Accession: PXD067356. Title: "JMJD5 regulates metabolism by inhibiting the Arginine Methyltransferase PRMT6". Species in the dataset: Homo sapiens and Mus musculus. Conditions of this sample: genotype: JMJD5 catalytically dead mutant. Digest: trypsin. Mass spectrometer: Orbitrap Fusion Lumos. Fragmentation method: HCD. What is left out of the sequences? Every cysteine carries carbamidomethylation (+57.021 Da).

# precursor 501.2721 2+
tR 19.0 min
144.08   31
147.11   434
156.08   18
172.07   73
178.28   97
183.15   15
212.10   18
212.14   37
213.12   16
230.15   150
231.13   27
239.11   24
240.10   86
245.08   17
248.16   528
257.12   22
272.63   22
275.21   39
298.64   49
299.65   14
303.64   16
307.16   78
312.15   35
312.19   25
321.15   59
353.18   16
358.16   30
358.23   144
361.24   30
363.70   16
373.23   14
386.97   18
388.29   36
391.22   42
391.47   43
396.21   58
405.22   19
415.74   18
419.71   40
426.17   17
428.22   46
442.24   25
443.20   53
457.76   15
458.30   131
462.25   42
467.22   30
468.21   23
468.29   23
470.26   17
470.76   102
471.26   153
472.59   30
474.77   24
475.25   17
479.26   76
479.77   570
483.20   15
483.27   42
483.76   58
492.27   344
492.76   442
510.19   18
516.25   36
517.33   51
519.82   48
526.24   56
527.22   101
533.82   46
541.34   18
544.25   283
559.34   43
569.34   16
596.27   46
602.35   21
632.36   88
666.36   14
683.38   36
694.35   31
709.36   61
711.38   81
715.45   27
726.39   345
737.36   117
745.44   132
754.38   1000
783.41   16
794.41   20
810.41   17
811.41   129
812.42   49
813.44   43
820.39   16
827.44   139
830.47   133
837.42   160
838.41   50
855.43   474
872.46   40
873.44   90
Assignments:
m/z 144.08: a1
m/z 147.11: y1
m/z 172.07: b1
m/z 230.15: y2-H2O
m/z 231.13: y2-NH3
m/z 248.16: y2
m/z 272.63: b4^2+
m/z 312.15: b5-H2O^2+
m/z 312.19: int. TPL
m/z 321.15: b5^2+
m/z 358.23: y6^2+
m/z 361.24: y3
m/z 415.74: y7^2+
m/z 419.71: b7-NH3^2+
m/z 426.17: b3-NH3
m/z 428.22: b7^2+
m/z 443.20: b3
m/z 458.30: y4
m/z 468.29: int. RTPL
m/z 492.76: prec-NH3^2+
m/z 516.25: a4
m/z 526.24: b4-H2O
m/z 527.22: b4-NH3
m/z 541.34: y5-H2O
m/z 544.25: b4
m/z 559.34: y5
m/z 715.45: y6
m/z 726.39: a6
m/z 737.36: b6-NH3
m/z 754.38: b6
m/z 813.44: y7-NH3
m/z 827.44: a7
m/z 830.47: y7
m/z 837.42: b7-H2O
m/z 838.41: b7-NH3
m/z 855.43: b7
Candidate: (+43.01)-QDRTPLTK
Conf.: 85%
Other possibilities: something unlisted 15%
Modified residues: carbamylation on the N-terminus
Elemental formula: C41H72N14O15
Monoisotopic mass: 1000.5302 Da
Precursor error: -0.5 ppm
Explained intensity: 61%
Bonds covered: 7 of 7
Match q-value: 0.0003
From protein: AP-3 complex subunit beta-1 (AP3B1, O00203)
Location: 807-814
Organism: Homo sapiens
Order taken from the database: none